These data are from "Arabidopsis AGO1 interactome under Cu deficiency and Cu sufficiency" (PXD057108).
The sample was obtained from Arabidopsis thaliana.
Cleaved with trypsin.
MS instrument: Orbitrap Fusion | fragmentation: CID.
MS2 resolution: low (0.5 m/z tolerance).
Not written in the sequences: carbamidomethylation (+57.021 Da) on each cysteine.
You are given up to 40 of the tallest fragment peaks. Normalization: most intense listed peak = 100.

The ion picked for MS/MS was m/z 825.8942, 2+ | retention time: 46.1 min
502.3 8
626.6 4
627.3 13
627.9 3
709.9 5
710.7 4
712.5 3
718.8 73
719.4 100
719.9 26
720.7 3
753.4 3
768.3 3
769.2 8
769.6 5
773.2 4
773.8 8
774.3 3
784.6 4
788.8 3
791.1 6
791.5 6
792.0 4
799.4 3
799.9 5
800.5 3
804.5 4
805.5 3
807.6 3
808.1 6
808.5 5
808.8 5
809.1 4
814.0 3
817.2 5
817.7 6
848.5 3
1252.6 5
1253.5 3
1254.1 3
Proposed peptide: DVPSPYGSTSSAPVMR - high, 90%
Elemental formula: C70H111N19O25S
Theoretical neutral mass: 1649.7719 Da
Cleavages seen: 5 of 15
Precursor neutral mass: 1649.774 Da
Assigned peaks:
mz,ion
502.3,y4
627.3,y12²⁺
718.8,y14²⁺
768.3,y15²⁺
848.5,y8
1252.6,y12
1253.5,y12+i